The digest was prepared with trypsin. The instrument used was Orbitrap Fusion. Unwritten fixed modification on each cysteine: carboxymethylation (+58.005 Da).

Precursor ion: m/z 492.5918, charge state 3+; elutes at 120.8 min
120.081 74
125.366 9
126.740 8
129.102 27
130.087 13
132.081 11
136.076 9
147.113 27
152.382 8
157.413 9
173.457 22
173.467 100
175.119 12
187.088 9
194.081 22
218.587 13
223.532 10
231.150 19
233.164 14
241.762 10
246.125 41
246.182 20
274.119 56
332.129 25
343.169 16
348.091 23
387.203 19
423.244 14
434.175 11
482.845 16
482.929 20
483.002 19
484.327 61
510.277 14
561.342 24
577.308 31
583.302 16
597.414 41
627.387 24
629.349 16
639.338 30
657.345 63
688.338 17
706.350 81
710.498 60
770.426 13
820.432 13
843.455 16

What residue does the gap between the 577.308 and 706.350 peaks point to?
Between the peaks lies a gap of 129.042, matching glutamate (E), for which the residue mass is 129.043.

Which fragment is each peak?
[(120.081, "imm(F)"), (129.102, "y1-H2O"), (130.087, "y1-NH3"), (147.113, "y1"), (246.182, "y2"), (332.129, "internal GCL"), (348.091, "internal EGC"), (423.244, "b3"), (510.277, "b4"), (577.308, "y5"), (629.349, "a5"), (639.338, "b5-H2O"), (657.345, "b5"), (688.338, "y6-H2O"), (706.350, "y6"), (770.426, "b6")]

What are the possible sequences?
KFFSFIEGCLVK
Reliability: 99%
Looks chimeric with: SWLLPVIR [z=2] - y1 175.119, b2 274.119, b3 387.203, y4 484.327, y5 597.414, y6 710.498